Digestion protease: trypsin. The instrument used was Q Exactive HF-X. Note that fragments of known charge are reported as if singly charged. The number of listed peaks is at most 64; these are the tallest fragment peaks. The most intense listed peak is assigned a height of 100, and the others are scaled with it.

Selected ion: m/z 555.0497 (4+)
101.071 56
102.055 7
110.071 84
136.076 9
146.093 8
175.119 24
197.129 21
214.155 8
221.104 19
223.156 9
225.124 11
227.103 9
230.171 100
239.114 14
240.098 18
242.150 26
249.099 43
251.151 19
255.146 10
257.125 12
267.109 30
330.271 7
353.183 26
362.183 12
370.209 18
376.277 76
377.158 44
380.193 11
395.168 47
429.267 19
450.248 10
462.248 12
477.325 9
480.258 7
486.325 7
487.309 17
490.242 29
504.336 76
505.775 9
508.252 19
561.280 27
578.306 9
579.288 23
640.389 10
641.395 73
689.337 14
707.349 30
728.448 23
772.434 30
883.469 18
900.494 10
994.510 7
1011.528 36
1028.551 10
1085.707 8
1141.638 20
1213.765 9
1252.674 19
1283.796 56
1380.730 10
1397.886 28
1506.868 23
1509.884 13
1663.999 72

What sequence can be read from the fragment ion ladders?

Precursor record: m/z 555.0497 | charge 4+ | neutral mass 2216.170 Da.

y ladder as read from the C-terminus, with water plus a proton (19.018) as the base:
y1 376.277: +357.259 = K(+229.16)
y2 504.336: +128.059 = Q
y3 641.395: +137.059 = H
y4 772.434: +131.039 = M
y5 900.494: +128.060 = Q
y6 1028.551: +128.057 = Q
y7 1141.638: +113.087 = L/I
Delta mass, final y ion to intact peptide (MH+): 1075.54 = a gap (residues unknown)

b ladder (N-terminus first), start = proton (1.007):
b? 395.168: +394.161 = a gap (residues unknown)
b? 508.252: +113.084 = L/I
b? 579.288: +71.036 = A
b? 707.349: +128.061 = Q

Between the cleavages of b 707.349 and y 1141.638, by the precursor mass: 369.20 = a gap (residues unknown)

So far the sequence reads (394.161 Da)LAQ(369.20 Da)LQQMHQK(+229.16), with masses in place of the unread parts. Read L as L or I.

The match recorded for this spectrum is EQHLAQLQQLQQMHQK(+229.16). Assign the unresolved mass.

EQH accounts for the 394.161 gap (calc. 394.160).
LQQ accounts for the 369.20 gap (calc. 369.201).
Peptide mass: 2216.169 Da (calculated).

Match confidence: 0.98
Explained peaks: 376.28 -> y1, 504.34 -> y2, 641.40 -> y3, 772.43 -> y4, 900.49 -> y5, 1028.55 -> y6, 1141.64 -> y7, 395.17 -> b3, 508.25 -> b4, 579.29 -> b5, 707.35 -> b6, 486.33 -> y2-18, 487.31 -> y2-17, 883.47 -> y5-17, 1011.53 -> y6-17, 1252.67 -> y8-17, 1380.73 -> y9-17, 240.10 -> b2-18, 377.16 -> b3-18, 490.24 -> b4-18, 561.28 -> b5-18, 689.34 -> b6-18, 102.06 -> a1, 480.26 -> a4, 214.16 -> internal QL-28, 223.16 -> internal HL-28, 242.15 -> internal QL, 251.15 -> internal HL, 257.13 -> internal QQ, 370.21 -> internal QLQ, 450.25 -> internal QHLA, 101.07 -> immonium Q, 110.07 -> immonium H, 230.17 -> whole tag